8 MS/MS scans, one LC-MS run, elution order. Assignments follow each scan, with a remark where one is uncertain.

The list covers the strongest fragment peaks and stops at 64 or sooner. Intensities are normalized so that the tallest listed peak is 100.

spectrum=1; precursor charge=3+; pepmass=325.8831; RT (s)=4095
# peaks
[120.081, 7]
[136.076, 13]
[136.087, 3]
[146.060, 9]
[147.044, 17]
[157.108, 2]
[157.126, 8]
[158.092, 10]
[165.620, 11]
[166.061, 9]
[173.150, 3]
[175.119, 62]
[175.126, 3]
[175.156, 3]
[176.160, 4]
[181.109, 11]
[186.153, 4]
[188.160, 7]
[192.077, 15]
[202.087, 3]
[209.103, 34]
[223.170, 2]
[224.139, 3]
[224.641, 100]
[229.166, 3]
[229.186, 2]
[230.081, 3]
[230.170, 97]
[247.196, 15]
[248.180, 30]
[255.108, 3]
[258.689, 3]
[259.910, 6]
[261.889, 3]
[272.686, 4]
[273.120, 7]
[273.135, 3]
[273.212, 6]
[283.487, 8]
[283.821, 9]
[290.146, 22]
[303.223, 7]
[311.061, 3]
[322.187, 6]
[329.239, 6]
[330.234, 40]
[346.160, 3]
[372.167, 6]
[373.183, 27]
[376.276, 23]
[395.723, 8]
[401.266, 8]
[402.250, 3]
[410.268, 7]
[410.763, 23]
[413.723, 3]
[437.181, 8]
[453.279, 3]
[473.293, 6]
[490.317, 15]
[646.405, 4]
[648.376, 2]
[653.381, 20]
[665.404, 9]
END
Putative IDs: unknown
Measured neutral mass: 974.627 Da

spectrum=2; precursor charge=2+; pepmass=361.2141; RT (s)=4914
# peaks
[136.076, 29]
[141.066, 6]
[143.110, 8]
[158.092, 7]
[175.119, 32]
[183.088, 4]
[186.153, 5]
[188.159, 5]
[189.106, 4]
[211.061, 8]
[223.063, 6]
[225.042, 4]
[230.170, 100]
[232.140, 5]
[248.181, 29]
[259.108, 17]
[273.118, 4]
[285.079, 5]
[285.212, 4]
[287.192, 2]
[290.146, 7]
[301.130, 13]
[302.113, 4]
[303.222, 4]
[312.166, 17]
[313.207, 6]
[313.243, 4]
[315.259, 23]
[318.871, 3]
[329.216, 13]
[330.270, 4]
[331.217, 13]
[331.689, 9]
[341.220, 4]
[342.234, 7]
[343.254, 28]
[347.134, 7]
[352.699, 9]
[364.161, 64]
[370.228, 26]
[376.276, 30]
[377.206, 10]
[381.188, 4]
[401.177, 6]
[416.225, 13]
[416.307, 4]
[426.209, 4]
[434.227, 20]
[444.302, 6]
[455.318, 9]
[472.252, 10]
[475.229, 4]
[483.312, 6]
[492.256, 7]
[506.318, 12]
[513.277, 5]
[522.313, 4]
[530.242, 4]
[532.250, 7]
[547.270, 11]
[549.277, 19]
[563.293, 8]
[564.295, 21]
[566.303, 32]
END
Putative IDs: no confident match
Measured neutral mass: 720.414 Da

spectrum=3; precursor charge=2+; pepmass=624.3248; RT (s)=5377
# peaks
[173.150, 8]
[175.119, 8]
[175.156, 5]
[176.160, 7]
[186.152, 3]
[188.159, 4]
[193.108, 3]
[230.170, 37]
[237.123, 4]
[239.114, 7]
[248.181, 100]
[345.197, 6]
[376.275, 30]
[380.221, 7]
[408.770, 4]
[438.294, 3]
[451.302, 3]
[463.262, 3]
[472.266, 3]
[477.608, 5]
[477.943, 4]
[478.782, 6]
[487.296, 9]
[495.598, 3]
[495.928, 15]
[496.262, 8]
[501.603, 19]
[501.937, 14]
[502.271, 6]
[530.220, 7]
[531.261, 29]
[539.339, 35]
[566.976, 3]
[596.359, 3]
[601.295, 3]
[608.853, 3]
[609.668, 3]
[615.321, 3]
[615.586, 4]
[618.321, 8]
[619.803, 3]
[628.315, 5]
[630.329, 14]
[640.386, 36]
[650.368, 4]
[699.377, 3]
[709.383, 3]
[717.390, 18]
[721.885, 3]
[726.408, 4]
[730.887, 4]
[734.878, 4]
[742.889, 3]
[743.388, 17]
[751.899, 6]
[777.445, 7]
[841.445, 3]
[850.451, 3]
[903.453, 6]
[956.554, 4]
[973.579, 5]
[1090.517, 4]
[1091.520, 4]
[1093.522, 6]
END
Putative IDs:
* [TMT6plex]-DADVPGTSTR, probability 50%
Measured neutral mass: 1246.635 Da
Fragment matches: y1 175.119, intact tag 230.170, b1 345.197, b3 531.261, y6-17 601.295, prec-18^2 615.321, y6 618.321, b4 630.329, y7-18 699.377, y7 717.390, y9 903.453

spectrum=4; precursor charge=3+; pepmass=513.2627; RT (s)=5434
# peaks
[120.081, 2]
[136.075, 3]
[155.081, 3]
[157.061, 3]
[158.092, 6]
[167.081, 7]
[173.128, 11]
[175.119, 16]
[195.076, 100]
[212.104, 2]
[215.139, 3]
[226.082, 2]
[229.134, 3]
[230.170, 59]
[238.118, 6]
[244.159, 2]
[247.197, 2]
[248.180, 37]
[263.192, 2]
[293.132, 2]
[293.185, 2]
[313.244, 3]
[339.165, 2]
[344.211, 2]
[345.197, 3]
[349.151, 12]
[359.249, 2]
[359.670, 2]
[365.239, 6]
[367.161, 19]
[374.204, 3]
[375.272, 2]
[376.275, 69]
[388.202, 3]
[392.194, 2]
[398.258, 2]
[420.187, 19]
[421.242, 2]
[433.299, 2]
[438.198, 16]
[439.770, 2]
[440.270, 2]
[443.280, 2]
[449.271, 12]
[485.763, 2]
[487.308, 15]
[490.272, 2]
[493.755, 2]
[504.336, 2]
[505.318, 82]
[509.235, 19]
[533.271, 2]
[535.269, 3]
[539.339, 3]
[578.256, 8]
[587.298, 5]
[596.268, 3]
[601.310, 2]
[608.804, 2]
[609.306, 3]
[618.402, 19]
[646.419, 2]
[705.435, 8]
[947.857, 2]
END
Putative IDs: none found
Measured neutral mass: 1536.766 Da

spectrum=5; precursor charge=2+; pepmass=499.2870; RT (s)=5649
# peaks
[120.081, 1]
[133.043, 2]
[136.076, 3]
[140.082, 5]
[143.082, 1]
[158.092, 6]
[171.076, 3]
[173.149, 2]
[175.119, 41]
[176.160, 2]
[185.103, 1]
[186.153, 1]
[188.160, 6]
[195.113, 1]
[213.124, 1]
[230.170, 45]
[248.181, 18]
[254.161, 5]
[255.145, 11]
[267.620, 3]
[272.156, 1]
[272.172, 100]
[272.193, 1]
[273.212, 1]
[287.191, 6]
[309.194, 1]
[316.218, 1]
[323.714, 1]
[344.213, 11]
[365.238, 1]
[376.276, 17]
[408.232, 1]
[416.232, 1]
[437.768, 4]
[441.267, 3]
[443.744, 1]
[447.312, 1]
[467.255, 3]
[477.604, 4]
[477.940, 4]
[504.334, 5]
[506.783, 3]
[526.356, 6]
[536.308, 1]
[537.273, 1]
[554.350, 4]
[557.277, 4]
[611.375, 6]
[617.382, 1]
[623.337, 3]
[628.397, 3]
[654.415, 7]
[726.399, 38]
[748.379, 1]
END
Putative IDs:
* [TMT6plex]-GGPLGDPR, probability 85%
Error: +3.9 ppm | Species: Homo sapiens | Measured neutral mass: 996.559 Da
Fragment matches: y1-17 158.092, y1 175.119, intact tag 230.170, y2-18 254.161, y2-17 255.145, y2 272.172, b1 287.191, a2 316.218, b2 344.213, b3 441.267, a4 526.356, b4 554.350, b5 611.375, b6 726.399

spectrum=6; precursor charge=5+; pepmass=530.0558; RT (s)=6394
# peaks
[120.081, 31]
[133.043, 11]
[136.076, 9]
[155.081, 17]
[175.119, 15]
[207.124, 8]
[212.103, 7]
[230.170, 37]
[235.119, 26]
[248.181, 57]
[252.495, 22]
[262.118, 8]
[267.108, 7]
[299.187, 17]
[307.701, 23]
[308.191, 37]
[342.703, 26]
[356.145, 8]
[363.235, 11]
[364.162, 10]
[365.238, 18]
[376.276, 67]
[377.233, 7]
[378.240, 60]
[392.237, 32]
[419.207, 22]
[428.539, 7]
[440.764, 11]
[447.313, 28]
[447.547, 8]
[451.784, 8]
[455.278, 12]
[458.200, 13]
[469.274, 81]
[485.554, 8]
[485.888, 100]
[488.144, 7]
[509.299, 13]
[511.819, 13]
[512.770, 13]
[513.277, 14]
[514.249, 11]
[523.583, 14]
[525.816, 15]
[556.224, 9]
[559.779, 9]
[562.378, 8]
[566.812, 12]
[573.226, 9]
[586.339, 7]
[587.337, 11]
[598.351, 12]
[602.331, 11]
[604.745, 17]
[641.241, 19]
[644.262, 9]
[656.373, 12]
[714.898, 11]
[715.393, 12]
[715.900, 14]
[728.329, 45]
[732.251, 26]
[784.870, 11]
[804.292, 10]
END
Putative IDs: none found
Measured neutral mass: 2645.243 Da

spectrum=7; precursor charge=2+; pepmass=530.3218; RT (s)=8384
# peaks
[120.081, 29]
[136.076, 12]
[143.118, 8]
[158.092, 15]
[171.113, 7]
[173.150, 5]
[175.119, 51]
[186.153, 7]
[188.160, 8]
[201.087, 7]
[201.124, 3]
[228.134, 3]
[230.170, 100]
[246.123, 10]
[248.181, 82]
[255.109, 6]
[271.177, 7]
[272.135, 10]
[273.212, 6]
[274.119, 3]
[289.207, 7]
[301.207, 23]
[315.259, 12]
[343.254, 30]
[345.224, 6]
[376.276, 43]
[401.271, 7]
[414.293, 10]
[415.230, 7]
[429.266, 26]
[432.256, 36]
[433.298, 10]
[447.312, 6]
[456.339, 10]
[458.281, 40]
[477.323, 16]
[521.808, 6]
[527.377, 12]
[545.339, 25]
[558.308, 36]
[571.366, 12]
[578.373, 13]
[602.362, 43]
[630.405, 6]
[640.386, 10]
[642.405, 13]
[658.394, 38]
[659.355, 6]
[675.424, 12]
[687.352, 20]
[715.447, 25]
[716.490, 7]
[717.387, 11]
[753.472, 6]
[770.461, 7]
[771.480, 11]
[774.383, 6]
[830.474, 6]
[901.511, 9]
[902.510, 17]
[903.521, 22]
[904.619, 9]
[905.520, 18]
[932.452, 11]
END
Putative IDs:
* [TMT6plex]-LDLSINR, probability 70%
* [TMT6plex]-LDLSLNR, probability 15%
I/L variants: identical fragment masses.
Measured neutral mass: 1058.629 Da
Fragment matches (top candidate): y1-17 158.092, y1 175.119, intact tag 230.170, y2-17 272.135, a1 315.259, b1 343.254, b2 458.281, prec-17^2 521.808, b3 571.366, y5 602.362, a4 630.405, b4-18 640.386, b4 658.394, y6 717.387, b5-18 753.472, b5 771.480

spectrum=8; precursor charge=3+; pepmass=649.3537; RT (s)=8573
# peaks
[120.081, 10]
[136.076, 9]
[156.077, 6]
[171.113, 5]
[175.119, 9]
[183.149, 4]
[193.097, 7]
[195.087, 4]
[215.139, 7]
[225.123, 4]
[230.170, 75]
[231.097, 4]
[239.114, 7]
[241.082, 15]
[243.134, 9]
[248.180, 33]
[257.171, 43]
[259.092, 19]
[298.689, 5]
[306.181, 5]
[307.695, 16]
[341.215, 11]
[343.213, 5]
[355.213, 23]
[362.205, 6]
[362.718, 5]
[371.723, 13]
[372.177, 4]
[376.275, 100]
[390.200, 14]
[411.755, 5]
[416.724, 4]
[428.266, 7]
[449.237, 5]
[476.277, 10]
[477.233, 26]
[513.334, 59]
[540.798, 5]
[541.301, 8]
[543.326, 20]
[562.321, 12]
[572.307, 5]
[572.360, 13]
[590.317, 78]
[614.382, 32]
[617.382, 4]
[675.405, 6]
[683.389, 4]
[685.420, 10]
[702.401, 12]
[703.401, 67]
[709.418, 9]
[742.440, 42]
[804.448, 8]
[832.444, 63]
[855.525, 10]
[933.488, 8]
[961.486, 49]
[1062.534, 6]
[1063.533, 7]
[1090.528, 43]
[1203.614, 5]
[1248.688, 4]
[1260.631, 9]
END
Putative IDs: no peptide assigned
Measured neutral mass: 1945.039 Da

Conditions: The biological source of the sample is Homo sapiens. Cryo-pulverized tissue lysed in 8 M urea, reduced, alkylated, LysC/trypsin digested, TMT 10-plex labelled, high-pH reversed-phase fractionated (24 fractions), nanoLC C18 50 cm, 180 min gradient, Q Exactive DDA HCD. Conditions of this sample: material: lung tissue; clinical group: never-smoker lung adenocarcinoma without EGFR or ALK alteration; extract: tryptic peptides, high-pH reversed-phase fraction, global proteome; fraction: 7. For digestion, trypsin was used. Mass spectrometer: Q Exactive. Fragmentation method: HCD.